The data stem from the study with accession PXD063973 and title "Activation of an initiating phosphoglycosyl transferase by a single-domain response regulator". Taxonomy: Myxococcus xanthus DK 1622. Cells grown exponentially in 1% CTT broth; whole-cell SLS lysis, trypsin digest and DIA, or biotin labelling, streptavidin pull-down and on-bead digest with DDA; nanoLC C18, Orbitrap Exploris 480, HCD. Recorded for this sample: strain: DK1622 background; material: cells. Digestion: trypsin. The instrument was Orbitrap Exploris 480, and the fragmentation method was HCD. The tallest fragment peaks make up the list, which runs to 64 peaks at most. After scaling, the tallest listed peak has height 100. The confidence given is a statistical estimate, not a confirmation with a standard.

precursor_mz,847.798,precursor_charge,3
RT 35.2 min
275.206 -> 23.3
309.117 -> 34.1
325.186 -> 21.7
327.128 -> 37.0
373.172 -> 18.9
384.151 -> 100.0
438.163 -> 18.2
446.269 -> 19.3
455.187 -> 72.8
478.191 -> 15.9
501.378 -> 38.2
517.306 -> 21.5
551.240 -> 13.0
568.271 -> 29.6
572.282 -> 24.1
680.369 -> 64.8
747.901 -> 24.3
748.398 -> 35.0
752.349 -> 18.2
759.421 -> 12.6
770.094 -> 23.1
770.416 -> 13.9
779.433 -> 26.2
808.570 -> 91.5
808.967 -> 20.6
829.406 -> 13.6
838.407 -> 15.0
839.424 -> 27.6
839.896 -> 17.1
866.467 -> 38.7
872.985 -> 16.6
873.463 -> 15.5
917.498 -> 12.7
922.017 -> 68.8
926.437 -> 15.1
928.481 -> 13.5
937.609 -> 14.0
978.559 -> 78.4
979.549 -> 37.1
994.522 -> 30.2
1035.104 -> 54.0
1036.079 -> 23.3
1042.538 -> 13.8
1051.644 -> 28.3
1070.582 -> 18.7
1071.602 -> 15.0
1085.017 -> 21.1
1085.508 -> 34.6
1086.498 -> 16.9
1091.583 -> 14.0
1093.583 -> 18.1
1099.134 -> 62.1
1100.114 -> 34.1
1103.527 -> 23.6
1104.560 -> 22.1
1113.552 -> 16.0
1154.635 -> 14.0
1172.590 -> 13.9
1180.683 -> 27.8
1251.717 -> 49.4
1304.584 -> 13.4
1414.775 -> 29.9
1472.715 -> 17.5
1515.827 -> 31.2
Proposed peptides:
1. ESQGALIVDLTYAENEPPILLKK (0.99)
PTMs: none
Calculated mass: 2540.3738 Da
From protein: Arginine--tRNA ligase (argS, Q1D785)
Taxon: Myxococcus xanthus
Neutral mass: 2540.372 Da
Residues whose order the peaks leave open: E1-Q3, G4-A5, V8-L10, P17-I19
Assignments:
275.206 -> 23.3 "y2"
309.117 -> 34.1 "?"
325.186 -> 21.7 "?"
327.128 -> 37.0 "b3-18"
373.172 -> 18.9 "?"
384.151 -> 100.0 "b4-18"
438.163 -> 18.2 "?"
446.269 -> 19.3 "?"
455.187 -> 72.8 "b5-18"
478.191 -> 15.9 "int. YAEN"
501.378 -> 38.2 "y4"
517.306 -> 21.5 "?"
551.240 -> 13.0 "?"
568.271 -> 29.6 "b6-18"
572.282 -> 24.1 "?"
680.369 -> 64.8 "?"
747.901 -> 24.3 "?"
748.398 -> 35.0 "?"
752.349 -> 18.2 "?"
759.421 -> 12.6 "?"
770.094 -> 23.1 "?"
770.416 -> 13.9 "?"
779.433 -> 26.2 "?"
808.570 -> 91.5 "y7"
808.967 -> 20.6 "?"
829.406 -> 13.6 "?"
838.407 -> 15.0 "?"
839.424 -> 27.6 "?"
839.896 -> 17.1 "?"
866.467 -> 38.7 "?"
872.985 -> 16.6 "?"
873.463 -> 15.5 "?"
917.498 -> 12.7 "?"
922.017 -> 68.8 "y16^2"
926.437 -> 15.1 "?"
928.481 -> 13.5 "?"
937.609 -> 14.0 "y8"
978.559 -> 78.4 "y17^2"
979.549 -> 37.1 "?"
994.522 -> 30.2 "?"
1035.104 -> 54.0 "y18^2"
1036.079 -> 23.3 "?"
1042.538 -> 13.8 "?"
1051.644 -> 28.3 "y9"
1070.582 -> 18.7 "?"
1071.602 -> 15.0 "?"
1085.017 -> 21.1 "?"
1085.508 -> 34.6 "?"
1086.498 -> 16.9 "?"
1091.583 -> 14.0 "?"
1093.583 -> 18.1 "?"
1099.134 -> 62.1 "y20^2"
1100.114 -> 34.1 "?"
1103.527 -> 23.6 "?"
1104.560 -> 22.1 "?"
1113.552 -> 16.0 "?"
1154.635 -> 14.0 "y21-17^2"
1172.590 -> 13.9 "?"
1180.683 -> 27.8 "y10"
1251.717 -> 49.4 "y11"
1304.584 -> 13.4 "?"
1414.775 -> 29.9 "y12"
1472.715 -> 17.5 "b14-18"
1515.827 -> 31.2 "y13"